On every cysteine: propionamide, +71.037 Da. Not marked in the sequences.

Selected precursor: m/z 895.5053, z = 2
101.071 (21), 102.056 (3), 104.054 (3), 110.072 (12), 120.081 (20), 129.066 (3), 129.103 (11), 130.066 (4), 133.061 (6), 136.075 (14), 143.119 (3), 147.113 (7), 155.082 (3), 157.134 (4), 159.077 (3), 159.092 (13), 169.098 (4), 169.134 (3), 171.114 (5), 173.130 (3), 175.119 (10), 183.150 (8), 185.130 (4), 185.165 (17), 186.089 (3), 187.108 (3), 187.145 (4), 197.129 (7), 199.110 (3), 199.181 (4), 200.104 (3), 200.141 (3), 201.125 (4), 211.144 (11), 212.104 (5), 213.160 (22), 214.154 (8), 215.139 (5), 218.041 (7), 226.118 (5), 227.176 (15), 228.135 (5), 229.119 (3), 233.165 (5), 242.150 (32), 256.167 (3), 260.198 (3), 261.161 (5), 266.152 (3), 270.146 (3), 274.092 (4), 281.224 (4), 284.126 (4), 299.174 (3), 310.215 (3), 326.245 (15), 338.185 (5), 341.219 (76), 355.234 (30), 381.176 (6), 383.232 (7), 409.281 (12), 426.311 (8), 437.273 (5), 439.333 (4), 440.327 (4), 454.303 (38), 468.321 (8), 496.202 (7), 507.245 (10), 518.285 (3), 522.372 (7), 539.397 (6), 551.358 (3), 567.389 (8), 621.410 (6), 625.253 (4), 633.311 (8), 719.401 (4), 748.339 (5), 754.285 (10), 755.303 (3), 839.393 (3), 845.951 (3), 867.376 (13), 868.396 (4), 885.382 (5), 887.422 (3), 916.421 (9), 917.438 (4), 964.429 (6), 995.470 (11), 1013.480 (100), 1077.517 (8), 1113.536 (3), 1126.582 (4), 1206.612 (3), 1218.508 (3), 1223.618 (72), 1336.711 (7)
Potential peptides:
1) VIQLLPLPPADDEELK (99%)
Chemical formula: C82H136N18O26
Monoisotopic mass: 1788.9873 Da
Precursor error: +4.9 ppm
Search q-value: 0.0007
Observed mass: 1788.996 Da
Termini: one end was not made by the enzyme
Explained peaks: Imm-Q (101.071), Imm-E (102.056), y1-H2O (129.103), y1 (147.113), int(PA) (169.098), int(LP-CO) (183.150), a2 (185.165), int(LL-CO) (199.181), int(LP) (211.144), b2 (213.160), int(IQ-CO) (214.154), int(LL) (227.176), int(IQ) (242.150), y2 (260.198), int(PPA) (266.152), int(PAD) (284.126), b3 (341.219), int(IQL) (355.234), int(PPAD) (381.176), a4 (426.311), b4-NH3 (437.273), b4 (454.303), int(IQLL) (468.321), int(PPADD) (496.202), y9(2+) (507.245), y4 (518.285), a5 (539.397), b5 (567.389), y5 (633.311), y6 (748.339), y8 (916.421), y9-H2O (995.470), y9 (1013.480), y11 (1223.618), y12 (1336.711)

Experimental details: The peptides result from digestion with trypsin. Instrument for these spectra: Q Exactive.